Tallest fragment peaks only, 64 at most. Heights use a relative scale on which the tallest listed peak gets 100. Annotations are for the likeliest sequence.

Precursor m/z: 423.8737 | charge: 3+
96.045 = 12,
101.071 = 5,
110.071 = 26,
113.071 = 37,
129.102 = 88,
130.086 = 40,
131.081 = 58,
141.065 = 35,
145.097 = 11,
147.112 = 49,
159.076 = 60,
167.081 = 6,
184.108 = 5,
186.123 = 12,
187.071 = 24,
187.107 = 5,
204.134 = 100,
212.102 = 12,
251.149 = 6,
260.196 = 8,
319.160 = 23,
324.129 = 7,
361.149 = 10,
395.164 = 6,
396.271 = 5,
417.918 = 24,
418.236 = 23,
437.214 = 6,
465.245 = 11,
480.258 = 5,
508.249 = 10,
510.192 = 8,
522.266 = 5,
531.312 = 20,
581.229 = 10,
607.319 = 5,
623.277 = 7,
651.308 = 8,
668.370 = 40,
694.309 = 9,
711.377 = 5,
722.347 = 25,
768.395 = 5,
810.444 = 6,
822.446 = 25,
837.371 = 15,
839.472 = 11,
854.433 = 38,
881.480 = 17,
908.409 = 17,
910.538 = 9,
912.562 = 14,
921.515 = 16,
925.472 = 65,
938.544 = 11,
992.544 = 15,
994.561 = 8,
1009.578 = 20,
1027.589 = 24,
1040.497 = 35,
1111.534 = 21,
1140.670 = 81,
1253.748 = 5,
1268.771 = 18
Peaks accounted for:
147.112,y1 +K
204.134,y2 +G
319.160,y3 +D
531.312,y5 +IV
668.370,y6 +H
854.433,y8 +GE
925.472,y9 +A
1040.497,y10 +D
1111.534,y11 +A
159.076,b2 +GT
129.102,y1-H2O
130.086,y1-NH3
186.123,y2-H2O
187.107,y2-NH3
141.065,b2-H2O
212.102,b3-H2O
361.149,b8-H2O²⁺
131.081,a2
187.071,int(AD)
251.149,int(HI)
324.129,int(GEH)
395.164,int(AGEH)
437.214,int(GEHI)
465.245,int(HIVD)
110.071,H immonium
Best candidate: GTADAGEHIVDGK, almost certain
PTMs: none; Elemental formula: C52H84N16O21; Mass error: -0.3 ppm; Explained intensity: 59%; Protein match: Uncharacterized conserved protein YbbC, DUF1343 family (SAMN05444388_102378, A0A1M5J472); Order not fixed by the main ion series: G1-T2, G6-E7, I9-V10

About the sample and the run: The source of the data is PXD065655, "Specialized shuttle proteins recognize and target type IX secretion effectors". The sample material stems from Flavobacterium johnsoniae. Conditions of this sample: strain: CJ1827 (streptomycin-resistant derivative of ATCC 17061); material: cell lysate; medium: Casitone Yeast Extract (CYE); extract: anti-GFP co-immunoprecipitation after DSSO cross-linking. Enzymatic digestion was performed using trypsin. Spectra were acquired on Q Exactive Plus. These are deconvoluted peaks, so an ion of higher charge, the precursor included, can appear at its 1+ m/z.